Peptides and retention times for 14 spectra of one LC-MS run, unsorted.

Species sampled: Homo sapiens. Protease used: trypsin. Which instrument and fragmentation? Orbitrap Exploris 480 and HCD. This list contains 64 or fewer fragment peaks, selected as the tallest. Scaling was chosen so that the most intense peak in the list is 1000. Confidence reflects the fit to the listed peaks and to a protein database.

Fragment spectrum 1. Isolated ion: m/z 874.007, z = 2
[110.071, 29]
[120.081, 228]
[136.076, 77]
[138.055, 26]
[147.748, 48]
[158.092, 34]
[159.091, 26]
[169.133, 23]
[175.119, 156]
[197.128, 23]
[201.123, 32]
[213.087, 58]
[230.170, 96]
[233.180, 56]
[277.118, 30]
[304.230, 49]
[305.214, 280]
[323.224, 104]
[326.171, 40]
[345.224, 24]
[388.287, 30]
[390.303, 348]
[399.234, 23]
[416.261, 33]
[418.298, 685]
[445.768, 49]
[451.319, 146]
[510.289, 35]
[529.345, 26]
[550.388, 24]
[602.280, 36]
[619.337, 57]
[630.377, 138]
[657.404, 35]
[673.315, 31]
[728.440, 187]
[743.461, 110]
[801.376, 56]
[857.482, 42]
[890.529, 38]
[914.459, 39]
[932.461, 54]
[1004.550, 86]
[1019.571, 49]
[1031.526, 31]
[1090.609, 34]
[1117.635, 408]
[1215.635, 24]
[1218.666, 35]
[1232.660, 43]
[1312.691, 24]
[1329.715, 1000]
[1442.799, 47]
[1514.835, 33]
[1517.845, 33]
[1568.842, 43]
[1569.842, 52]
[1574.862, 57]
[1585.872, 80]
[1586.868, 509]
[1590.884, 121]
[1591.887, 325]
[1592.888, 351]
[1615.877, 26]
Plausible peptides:
#1 (tmtpro)-LPDIFEAQIAGLR, 0.99
Peaks accounted for: y1 = 175.12; y3 = 345.22; y4 = 416.26; y5 = 529.35; y6 = 657.40; y7 = 728.44; y8 = 857.48; y9 = 1004.55; y10 = 1117.64; y11 = 1232.66; y12 = 1329.72; b1 = 418.30; b3 = 630.38; b4 = 743.46; b5 = 890.53; b6 = 1019.57; b7 = 1090.61; b8 = 1218.67; y1-NH3 = 158.09; y4-NH3 = 399.23; y11-NH3 = 1215.64; y12-NH3 = 1312.69; a1 = 390.30; PD internal = 213.09; FE internal = 277.12; PDI internal = 326.17; PDIFE internal = 602.28; PDIFEA internal = 673.32; immonium F = 120.08; cleaved tag = 305.21
RT (min): 103.8

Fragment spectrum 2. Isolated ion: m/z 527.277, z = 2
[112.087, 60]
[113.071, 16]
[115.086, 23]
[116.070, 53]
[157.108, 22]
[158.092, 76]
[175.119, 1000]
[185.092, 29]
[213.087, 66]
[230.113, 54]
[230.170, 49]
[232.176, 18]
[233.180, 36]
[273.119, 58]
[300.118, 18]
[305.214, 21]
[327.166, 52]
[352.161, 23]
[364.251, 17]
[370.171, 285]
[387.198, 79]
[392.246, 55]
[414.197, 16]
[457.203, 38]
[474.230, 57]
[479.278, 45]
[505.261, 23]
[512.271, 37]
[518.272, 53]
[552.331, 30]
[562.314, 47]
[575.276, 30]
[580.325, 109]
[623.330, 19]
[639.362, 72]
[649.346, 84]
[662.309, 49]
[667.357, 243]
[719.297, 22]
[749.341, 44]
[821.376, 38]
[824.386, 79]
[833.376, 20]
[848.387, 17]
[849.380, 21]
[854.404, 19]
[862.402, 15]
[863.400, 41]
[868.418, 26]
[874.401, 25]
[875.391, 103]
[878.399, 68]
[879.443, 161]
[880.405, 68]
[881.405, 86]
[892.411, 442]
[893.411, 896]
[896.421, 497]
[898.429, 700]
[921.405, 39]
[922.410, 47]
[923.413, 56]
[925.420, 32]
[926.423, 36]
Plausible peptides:
#1 (tmtpro)-SSTSPDR, 0.99
Peaks accounted for: y1 = 175.12; y3 = 387.20; y4 = 474.23; y5 = 575.28; y6 = 662.31; b1 = 392.25; b2 = 479.28; b3 = 580.33; b4 = 667.36; b6 = 879.44; y1-H2O = 157.11; y1-NH3 = 158.09; y2-NH3 = 273.12; y3-NH3 = 370.17; y4-NH3 = 457.20; b3-H2O = 562.31; b4-H2O = 649.35; a1 = 364.25; a3 = 552.33; a4 = 639.36; p-H2O²⁺ = 518.27; SPD internal = 300.12; immonium R-NH3 = 112.09; cleaved tag = 305.21
RT (min): 18.5

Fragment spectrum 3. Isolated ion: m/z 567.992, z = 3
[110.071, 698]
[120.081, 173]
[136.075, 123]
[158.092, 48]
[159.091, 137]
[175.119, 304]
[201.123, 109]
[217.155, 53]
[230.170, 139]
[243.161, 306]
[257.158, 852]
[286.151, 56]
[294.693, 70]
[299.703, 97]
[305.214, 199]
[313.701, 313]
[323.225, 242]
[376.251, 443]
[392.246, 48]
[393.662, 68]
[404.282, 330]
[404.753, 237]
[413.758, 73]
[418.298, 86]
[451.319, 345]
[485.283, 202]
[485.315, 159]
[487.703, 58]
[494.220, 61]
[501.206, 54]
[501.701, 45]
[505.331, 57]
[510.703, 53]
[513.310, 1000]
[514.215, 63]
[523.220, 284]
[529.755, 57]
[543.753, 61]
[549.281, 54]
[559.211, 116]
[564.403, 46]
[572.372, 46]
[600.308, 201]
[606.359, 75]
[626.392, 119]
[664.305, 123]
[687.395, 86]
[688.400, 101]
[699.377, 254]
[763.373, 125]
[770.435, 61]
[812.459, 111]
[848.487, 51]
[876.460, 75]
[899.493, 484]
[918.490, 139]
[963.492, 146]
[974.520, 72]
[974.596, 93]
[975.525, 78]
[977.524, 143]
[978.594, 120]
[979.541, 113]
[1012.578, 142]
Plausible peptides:
#1 (tmtpro)-AHLLSLVDVM(ox)QR, 0.99
Peaks accounted for: y1 = 175.12; y4 = 549.28; y5 = 664.31; y6 = 763.37; y7 = 876.46; y8 = 963.49; b1 = 376.25; b2 = 513.31; b2²⁺ = 257.16; b3 = 626.39; b3²⁺ = 313.70; b5²⁺ = 413.76; y1-NH3 = 158.09; y2-NH3 = 286.15; y4-CH4SO = 485.28; y5-CH4SO = 600.31; y6-CH4SO = 699.38; y7-CH4SO = 812.46; y8-CH4SO = 899.49; y9-CH4SO = 1012.58; b5-H2O²⁺ = 404.75; a2 = 485.32; LS internal = 201.12; immonium H = 110.07; cleaved tag = 305.21
RT (min): 74.1

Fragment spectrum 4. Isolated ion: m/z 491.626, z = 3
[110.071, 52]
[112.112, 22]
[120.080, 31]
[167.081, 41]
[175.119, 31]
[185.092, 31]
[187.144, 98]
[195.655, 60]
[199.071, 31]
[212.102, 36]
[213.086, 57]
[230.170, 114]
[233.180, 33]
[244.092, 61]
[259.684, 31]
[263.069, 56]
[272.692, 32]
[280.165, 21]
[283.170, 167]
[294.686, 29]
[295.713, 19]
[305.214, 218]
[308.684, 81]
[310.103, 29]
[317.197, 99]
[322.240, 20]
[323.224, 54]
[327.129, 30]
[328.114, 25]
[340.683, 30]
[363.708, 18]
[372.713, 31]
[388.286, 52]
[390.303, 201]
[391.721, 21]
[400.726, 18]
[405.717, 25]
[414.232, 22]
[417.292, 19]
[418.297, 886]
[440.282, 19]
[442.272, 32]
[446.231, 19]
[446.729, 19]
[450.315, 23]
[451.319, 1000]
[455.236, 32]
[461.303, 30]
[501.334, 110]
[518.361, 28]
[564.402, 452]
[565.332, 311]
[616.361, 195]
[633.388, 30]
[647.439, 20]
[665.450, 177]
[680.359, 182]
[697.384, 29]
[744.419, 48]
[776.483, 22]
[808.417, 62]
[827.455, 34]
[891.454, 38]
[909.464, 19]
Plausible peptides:
#1 (tmtpro)-IM(ox)DQTLK(tmtpro), 0.99
Peaks accounted for: y1 = 451.32; y2 = 564.40; y3 = 665.45; b1 = 418.30; b2 = 565.33; b3 = 680.36; b4 = 808.42; b5 = 909.46; y3-H2O = 647.44; y4-NH3 = 776.48; b2-CH4SO = 501.33; b3-CH4SO = 616.36; b4-CH4SO = 744.42; b5-H2O = 891.45; a1 = 390.30; DQ internal = 244.09; M(ox)D internal = 263.07; cleaved tag = 305.21
RT (min): 56.1

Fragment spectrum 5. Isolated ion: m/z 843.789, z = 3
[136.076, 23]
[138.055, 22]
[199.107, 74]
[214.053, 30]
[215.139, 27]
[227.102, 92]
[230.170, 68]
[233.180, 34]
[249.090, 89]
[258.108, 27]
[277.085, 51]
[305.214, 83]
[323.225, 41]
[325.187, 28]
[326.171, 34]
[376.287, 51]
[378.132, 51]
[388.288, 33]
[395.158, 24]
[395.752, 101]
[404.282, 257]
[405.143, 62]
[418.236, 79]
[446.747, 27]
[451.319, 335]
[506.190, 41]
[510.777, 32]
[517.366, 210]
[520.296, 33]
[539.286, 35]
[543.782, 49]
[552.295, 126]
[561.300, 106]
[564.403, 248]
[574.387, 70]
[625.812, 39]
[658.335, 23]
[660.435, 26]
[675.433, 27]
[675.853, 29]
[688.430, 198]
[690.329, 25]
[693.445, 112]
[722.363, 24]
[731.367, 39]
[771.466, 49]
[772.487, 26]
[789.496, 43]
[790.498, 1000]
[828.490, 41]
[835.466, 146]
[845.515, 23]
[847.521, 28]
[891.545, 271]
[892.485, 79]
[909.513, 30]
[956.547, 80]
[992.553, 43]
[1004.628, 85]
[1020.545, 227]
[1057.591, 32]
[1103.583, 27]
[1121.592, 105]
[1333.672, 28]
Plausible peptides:
#1 (tmtpro)-VIGNM(ox)GQTM(ox)EQLTPELK(tmtpro), 0.99
Peaks accounted for: y1 = 451.32; y2 = 564.40; y3 = 693.45; y4 = 790.50; y4²⁺ = 395.75; y5 = 891.55; y6 = 1004.63; b1 = 404.28; b2 = 517.37; b3 = 574.39; b4 = 688.43; b5 = 835.47; b6 = 892.49; b7 = 1020.55; b8 = 1121.59; y3-H2O = 675.43; y4-H2O = 772.49; b5-CH4SO = 771.47; b6-CH4SO = 828.49; b7-CH4SO = 956.55; b8-CH4SO = 1057.59; b8-H2O = 1103.58; b10-CH4SO = 1333.67; a1 = 376.29; a4 = 660.44; a7 = 992.55; TP internal = 199.11; LT internal = 215.14; PE internal = 227.10; TM(ox) internal = 249.09; EQ internal = 258.11; M(ox)E internal = 277.09; TM(ox)E internal = 378.13; M(ox)EQ internal = 405.14; QTM(ox)E internal = 506.19; cleaved tag = 305.21
RT (min): 79.4

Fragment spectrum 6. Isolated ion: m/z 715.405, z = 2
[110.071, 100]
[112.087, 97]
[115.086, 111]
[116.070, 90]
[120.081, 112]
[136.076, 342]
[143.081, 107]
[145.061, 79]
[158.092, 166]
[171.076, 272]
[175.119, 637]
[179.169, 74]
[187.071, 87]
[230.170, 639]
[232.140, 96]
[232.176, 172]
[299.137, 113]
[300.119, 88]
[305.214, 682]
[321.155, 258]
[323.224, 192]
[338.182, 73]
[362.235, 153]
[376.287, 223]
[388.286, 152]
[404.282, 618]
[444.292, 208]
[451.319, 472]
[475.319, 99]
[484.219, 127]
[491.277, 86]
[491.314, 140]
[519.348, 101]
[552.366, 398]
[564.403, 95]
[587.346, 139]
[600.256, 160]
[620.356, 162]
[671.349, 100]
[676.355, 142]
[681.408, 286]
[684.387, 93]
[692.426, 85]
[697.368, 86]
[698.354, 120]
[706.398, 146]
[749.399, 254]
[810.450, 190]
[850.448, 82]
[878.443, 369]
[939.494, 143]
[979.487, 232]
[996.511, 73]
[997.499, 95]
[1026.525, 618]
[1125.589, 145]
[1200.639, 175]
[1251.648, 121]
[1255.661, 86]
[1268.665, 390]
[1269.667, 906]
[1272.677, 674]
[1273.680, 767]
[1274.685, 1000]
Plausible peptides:
#1 (tmtpro)-VSEEETK(tmtpro), 0.98
Peaks accounted for: y1 = 451.32; y2 = 552.37; y3 = 681.41; y4 = 810.45; y5 = 939.49; y6 = 1026.53; b1 = 404.28; b2 = 491.31; b3 = 620.36; b4 = 749.40; b5 = 878.44; b6 = 979.49; a1 = 376.29; a5 = 850.45; p-H2O²⁺ = 706.40; cleaved tag = 305.21
RT (min): 37.8

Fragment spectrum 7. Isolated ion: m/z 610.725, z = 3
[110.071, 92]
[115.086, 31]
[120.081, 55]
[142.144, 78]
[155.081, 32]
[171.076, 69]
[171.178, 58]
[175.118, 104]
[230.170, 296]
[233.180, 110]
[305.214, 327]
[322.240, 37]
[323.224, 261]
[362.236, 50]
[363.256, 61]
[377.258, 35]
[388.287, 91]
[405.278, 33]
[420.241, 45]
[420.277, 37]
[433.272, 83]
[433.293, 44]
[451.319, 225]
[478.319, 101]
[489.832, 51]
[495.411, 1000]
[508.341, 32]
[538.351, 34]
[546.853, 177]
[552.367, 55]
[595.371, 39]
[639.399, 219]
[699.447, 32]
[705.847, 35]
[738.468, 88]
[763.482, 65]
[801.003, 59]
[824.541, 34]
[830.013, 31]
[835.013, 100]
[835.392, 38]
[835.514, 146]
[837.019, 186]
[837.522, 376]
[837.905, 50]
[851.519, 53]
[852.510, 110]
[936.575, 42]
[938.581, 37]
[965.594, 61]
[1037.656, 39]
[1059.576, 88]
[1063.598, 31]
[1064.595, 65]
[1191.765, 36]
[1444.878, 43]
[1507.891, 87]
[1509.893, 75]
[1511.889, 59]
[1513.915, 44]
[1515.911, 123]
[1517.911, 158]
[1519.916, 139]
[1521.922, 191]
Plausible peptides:
#1 (tmtpro)-QK(tmtpro)LNVSTK(tmtpro), 0.99
Peaks accounted for: y1 = 451.32; y2 = 552.37; y3 = 639.40; y4 = 738.47; y5 = 852.51; y6 = 965.59; y7²⁺ = 699.45; b1 = 433.27; b2²⁺ = 433.29; b3²⁺ = 489.83; b4²⁺ = 546.85; b5 = 1191.77; a1 = 405.28; cleaved tag = 305.21
RT (min): 47.4

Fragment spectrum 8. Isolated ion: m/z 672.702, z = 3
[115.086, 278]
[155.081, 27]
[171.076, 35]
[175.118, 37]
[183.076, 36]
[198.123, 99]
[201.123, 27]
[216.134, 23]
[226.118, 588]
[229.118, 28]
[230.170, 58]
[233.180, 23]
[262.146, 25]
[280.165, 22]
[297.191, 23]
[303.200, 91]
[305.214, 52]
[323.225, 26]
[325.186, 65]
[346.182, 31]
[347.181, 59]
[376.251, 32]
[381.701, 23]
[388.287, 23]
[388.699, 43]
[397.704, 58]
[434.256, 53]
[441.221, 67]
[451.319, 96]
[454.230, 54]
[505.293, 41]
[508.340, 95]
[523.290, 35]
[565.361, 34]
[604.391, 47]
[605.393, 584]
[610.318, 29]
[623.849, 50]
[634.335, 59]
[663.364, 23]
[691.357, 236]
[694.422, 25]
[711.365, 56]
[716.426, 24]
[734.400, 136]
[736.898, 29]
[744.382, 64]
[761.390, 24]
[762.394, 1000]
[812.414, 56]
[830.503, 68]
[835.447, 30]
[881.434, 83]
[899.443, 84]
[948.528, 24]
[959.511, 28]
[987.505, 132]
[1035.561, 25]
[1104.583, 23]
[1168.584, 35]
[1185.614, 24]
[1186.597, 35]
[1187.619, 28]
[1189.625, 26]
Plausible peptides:
#1 (tmtpro)-AM(ox)STTSISSPQPGK(tmtpro), 0.99
Peaks accounted for: y1 = 451.32; y2 = 508.34; y3 = 605.39; y3²⁺ = 303.20; y5 = 830.50; b1 = 376.25; b2 = 523.29; b3 = 610.32; b4 = 711.37; b5 = 812.41; b6 = 899.44; b9 = 1186.60; y4-NH3 = 716.43; b6-CH4SO = 835.45; b6-H2O = 881.43; b7-CH4SO = 948.53; b8-CH4SO = 1035.56; b9-H2O = 1168.58; cleaved tag = 305.21
RT (min): 47.6

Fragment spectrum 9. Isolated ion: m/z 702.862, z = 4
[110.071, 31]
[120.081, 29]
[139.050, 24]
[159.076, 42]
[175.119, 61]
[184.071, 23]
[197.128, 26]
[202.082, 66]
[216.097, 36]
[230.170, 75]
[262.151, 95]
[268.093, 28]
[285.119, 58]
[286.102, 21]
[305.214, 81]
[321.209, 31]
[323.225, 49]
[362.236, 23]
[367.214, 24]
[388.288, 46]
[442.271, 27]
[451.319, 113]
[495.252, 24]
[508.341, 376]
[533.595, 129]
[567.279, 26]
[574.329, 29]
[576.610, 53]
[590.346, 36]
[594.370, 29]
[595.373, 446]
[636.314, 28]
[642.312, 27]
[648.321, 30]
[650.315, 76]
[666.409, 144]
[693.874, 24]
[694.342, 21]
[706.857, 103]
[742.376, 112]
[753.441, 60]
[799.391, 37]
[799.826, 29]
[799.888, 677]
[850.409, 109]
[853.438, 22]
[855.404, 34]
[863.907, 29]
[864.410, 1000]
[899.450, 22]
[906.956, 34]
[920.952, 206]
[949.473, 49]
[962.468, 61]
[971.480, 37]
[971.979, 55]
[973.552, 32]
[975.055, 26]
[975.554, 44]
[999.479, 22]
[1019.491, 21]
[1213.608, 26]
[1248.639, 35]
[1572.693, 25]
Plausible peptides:
#1 (tmtpro)-HAEQERDELADEITNSASGK(tmtpro), 0.99
Peaks accounted for: y1 = 451.32; y2 = 508.34; y3 = 595.37; y4 = 666.41; y5 = 753.44; b1 = 442.27; b5 = 899.45; b8²⁺ = 650.32; b9²⁺ = 706.86; b10²⁺ = 742.38; b10³⁺ = 495.25; b11²⁺ = 799.89; b11³⁺ = 533.60; b12²⁺ = 864.41; b12³⁺ = 576.61; b13²⁺ = 920.95; b14²⁺ = 971.48; b12-H2O²⁺ = 855.40; b14-H2O²⁺ = 962.47; b15-H2O²⁺ = 1019.49; SA internal = 159.08; NS-H2O internal = 184.07; NS internal = 202.08; TN internal = 216.10; immonium H = 110.07; cleaved tag = 305.21; b14²⁺ iso1 = 971.98
RT (min): 54.1

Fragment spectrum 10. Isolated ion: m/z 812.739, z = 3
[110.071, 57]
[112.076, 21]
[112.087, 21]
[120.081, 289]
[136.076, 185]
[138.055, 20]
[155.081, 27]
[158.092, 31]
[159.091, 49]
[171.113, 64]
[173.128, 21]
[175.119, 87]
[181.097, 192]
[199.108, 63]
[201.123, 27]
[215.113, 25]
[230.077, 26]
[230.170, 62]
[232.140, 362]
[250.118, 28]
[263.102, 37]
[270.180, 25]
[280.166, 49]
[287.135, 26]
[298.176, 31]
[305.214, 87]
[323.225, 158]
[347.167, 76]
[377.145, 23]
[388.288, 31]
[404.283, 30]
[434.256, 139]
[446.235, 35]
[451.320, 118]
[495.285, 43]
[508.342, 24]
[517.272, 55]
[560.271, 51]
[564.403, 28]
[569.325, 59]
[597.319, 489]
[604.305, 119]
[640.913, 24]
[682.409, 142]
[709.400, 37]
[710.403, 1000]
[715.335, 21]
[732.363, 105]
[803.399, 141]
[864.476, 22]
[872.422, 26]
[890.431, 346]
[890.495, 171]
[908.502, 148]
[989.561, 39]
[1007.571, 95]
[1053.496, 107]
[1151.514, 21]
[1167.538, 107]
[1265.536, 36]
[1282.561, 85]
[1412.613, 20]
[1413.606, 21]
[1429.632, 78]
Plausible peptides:
#1 (tmtpro)-EYIPTVFDNYSAQSAVDGR, 0.99
Peaks accounted for: y1 = 175.12; y2 = 232.14; y3 = 347.17; y4 = 446.24; y5 = 517.27; y6 = 604.31; y7 = 732.36; y8 = 803.40; y9 = 890.43; y10 = 1053.50; y11 = 1167.54; y12 = 1282.56; y13 = 1429.63; b1 = 434.26; b2 = 597.32; b3 = 710.40; b5 = 908.50; b6 = 1007.57; y1-NH3 = 158.09; y2-NH3 = 215.11; y7-NH3 = 715.34; y9-H2O = 872.42; y12-NH3 = 1265.54; y13-NH3 = 1412.61; b5-H2O = 890.50; b6-H2O = 989.56; a2 = 569.33; a3 = 682.41; AV internal = 171.11; TV-CO internal = 173.13; PT-H2O internal = 181.10; PT internal = 199.11; TV internal = 201.12; DN internal = 230.08; FD internal = 263.10; PTV-H2O internal = 280.17; SAQ internal = 287.14; PTV internal = 298.18; FDN internal = 377.15; PTVFD internal = 560.27; immonium R-NH3 = 112.09; immonium F = 120.08; immonium Y = 136.08; cleaved tag = 305.21; y13-NH3 iso1 = 1413.61
RT (min): 91.2

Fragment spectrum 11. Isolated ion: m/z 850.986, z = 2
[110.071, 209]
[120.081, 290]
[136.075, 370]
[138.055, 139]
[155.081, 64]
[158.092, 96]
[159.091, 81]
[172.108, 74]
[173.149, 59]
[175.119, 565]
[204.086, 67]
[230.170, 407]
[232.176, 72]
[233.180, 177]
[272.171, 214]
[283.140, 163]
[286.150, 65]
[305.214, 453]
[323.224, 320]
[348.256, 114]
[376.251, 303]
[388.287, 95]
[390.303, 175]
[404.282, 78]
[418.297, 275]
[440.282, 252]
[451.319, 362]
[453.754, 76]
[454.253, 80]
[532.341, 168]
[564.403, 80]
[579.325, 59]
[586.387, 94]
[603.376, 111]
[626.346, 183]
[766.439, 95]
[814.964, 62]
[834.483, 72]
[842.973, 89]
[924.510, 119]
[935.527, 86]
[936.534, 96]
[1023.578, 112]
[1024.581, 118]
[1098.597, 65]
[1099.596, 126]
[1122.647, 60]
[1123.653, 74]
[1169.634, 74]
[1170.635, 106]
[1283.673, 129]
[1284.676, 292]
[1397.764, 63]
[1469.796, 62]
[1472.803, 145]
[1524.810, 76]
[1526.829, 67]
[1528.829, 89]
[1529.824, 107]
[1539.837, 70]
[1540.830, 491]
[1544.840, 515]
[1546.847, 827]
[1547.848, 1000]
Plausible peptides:
#1 (tmtpro)-LNAYTGVVYLQR, 0.99
Peaks accounted for: y1 = 175.12; y4 = 579.33; y7 = 834.48; y8 = 935.53; y9 = 1098.60; y10 = 1169.63; y11 = 1283.67; b1 = 418.30; b2 = 532.34; b3 = 603.38; b4 = 766.44; b6 = 924.51; b7 = 1023.58; b8 = 1122.65; y1-NH3 = 158.09; y2-NH3 = 286.15; a1 = 390.30; immonium Y = 136.08; cleaved tag = 305.21; y8 iso1 = 936.53; b7 iso1 = 1024.58; b8 iso1 = 1123.65; y10 iso1 = 1170.64
RT (min): 84.0

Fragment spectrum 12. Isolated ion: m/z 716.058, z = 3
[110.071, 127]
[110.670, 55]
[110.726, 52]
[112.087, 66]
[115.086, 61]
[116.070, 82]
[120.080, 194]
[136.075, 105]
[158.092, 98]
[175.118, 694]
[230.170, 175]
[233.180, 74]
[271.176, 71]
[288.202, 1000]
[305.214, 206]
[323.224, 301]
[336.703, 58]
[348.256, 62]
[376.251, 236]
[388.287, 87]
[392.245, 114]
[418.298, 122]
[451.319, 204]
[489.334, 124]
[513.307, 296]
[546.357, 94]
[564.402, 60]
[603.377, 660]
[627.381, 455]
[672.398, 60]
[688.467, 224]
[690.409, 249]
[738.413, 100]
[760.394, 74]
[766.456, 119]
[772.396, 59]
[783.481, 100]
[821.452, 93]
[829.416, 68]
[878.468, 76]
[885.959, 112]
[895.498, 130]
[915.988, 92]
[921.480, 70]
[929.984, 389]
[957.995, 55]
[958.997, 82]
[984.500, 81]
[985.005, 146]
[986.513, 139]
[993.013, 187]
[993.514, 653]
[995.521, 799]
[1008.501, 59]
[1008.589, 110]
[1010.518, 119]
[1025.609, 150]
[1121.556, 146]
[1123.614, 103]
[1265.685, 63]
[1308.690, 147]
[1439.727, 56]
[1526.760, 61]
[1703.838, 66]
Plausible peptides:
#1 (tmtpro)-ALNSMGQDLERPLELR, 0.99
Peaks accounted for: y1 = 175.12; y2 = 288.20; y5 = 627.38; y6 = 783.48; y6²⁺ = 392.25; y8 = 1025.61; y8²⁺ = 513.31; y13²⁺ = 772.40; y14²⁺ = 829.42; y15²⁺ = 885.96; b1 = 376.25; b2 = 489.33; b3 = 603.38; b4 = 690.41; b5 = 821.45; b6 = 878.47; b8 = 1121.56; b11²⁺ = 760.39; b14²⁺ = 929.98; y1-NH3 = 158.09; y2-NH3 = 271.18; y6-NH3 = 766.46; y7-NH3 = 895.50; y8-NH3 = 1008.59; y9-NH3 = 1123.61; y11-NH3 = 1308.69; y12-NH3 = 1439.73; y13-NH3 = 1526.76; b4-H2O = 672.40; a1 = 348.26; immonium R-NH3 = 112.09; cleaved tag = 305.21
RT (min): 81.7

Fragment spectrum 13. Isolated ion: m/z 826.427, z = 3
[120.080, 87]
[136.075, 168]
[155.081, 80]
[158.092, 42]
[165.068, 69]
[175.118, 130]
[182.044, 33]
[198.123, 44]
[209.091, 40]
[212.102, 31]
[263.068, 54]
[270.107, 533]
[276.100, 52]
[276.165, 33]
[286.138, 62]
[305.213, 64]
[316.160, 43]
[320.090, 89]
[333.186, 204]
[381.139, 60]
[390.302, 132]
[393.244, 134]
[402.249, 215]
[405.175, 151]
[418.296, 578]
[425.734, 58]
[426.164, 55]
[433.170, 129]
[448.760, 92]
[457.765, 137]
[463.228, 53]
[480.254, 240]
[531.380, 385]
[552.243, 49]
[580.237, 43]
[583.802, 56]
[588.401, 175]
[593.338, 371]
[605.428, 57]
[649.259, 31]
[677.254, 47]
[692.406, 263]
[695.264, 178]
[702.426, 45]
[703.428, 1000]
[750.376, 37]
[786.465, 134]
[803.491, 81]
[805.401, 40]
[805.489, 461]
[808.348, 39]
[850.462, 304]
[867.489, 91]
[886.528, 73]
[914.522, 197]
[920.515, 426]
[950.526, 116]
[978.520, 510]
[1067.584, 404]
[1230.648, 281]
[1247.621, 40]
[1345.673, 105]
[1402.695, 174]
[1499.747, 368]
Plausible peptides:
#1 (tmtpro)-ILGDM(ox)QPGDYFDLVLFGTR, 0.99
Peaks accounted for: y1 = 175.12; y2 = 276.17; y3 = 333.19; y4 = 480.25; y5 = 593.34; y6 = 692.41; y7 = 805.49; y8 = 920.52; y9 = 1067.58; y10 = 1230.65; y11 = 1345.67; y12 = 1402.70; y13 = 1499.75; y13²⁺ = 750.38; b1 = 418.30; b2 = 531.38; b3 = 588.40; b4 = 703.43; b5 = 850.46; b6 = 978.52; b9 = 1247.62; y1-NH3 = 158.09; y3-NH3 = 316.16; y4-NH3 = 463.23; y14-H2O²⁺ = 805.40; b5-CH4SO = 786.47; b6-CH4SO = 914.52; a1 = 390.30; a6 = 950.53; PG internal = 155.08; DM(ox) internal = 263.07; PGD internal = 270.11; M(ox)Q internal = 276.10; LGD internal = 286.14; GDM(ox) internal = 320.09; DYF internal = 426.16; LGDM(ox) internal = 433.17; PGDYF internal = 580.24; PGDYFD internal = 695.26; immonium F = 120.08; immonium Y = 136.08; cleaved tag = 305.21
RT (min): 105.4

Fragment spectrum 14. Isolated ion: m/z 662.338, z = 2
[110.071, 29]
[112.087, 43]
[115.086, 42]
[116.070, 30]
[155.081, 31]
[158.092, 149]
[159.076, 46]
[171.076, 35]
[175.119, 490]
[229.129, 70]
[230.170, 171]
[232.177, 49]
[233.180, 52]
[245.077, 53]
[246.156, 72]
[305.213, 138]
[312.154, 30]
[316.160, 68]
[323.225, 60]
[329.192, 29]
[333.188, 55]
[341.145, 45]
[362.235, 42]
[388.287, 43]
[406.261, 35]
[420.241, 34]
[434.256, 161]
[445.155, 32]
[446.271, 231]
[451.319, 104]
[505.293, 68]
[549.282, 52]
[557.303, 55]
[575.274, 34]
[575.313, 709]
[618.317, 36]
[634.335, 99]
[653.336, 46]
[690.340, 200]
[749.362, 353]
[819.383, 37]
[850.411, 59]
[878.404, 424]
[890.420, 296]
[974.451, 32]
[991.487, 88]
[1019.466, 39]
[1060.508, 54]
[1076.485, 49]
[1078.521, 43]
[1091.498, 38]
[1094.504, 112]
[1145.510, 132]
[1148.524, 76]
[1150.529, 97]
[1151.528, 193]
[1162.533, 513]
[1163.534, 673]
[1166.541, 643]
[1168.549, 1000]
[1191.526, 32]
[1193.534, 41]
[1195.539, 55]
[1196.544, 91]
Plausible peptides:
#1 (tmtpro)-EAEDELSAR, 0.99
Peaks accounted for: y1 = 175.12; y2 = 246.16; y3 = 333.19; y4 = 446.27; y5 = 575.31; y6 = 690.34; y7 = 819.38; y8 = 890.42; b1 = 434.26; b2 = 505.29; b3 = 634.34; b4 = 749.36; b5 = 878.40; b6 = 991.49; b7 = 1078.52; y1-NH3 = 158.09; y2-NH3 = 229.13; y3-NH3 = 316.16; y5-H2O = 557.30; b7-H2O = 1060.51; a1 = 406.26; a5 = 850.41; p-H2O²⁺ = 653.34; SA internal = 159.08; ED internal = 245.08; AEDE internal = 445.16; immonium R-NH3 = 112.09; cleaved tag = 305.21
RT (min): 36.1